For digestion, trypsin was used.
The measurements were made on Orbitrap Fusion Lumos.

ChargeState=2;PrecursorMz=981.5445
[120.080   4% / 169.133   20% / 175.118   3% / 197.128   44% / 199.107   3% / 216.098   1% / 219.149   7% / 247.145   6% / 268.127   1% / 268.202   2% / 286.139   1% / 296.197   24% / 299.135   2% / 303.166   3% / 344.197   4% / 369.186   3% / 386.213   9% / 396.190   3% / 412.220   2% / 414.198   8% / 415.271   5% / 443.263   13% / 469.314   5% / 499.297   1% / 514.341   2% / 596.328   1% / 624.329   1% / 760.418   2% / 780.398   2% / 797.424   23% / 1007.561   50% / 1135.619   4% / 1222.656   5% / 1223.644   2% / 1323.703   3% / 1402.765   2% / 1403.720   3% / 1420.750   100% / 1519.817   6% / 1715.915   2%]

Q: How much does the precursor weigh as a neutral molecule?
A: In daltons, 1961.074, from (m/z − 1.00728) × 2.

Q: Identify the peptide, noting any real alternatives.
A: FVPVVPTSQPIPSNIPNR
Confidence in the match: very strong

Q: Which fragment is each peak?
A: y1 (175.12), y3 (386.21), y4 (499.30), y7 (797.42), y9 (1007.56), y10 (1135.62), y11 (1222.66), y12 (1323.70), y13 (1420.75), y14 (1519.82), y14(2+) (760.42), y16 (1715.92), b2 (247.15), b3 (344.20), b4 (443.26), y3-NH3 (369.19), y7-NH3 (780.40), y13-NH3 (1403.72), a2 (219.15), a4 (415.27), int VP-CO (169.13), int VP (197.13), int PT (199.11), int SQ (216.10), int PTS-H2O (268.13), int PTS (286.14), int VPV (296.20), int PSN (299.14), int IPSN (412.22), int PTSQ (414.20), imm F (120.08)

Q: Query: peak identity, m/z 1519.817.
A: m/z: 1519.817 | Ion: y14 | Description: the last 14 residues (VPTSQPIPSNIPNR), charge 1+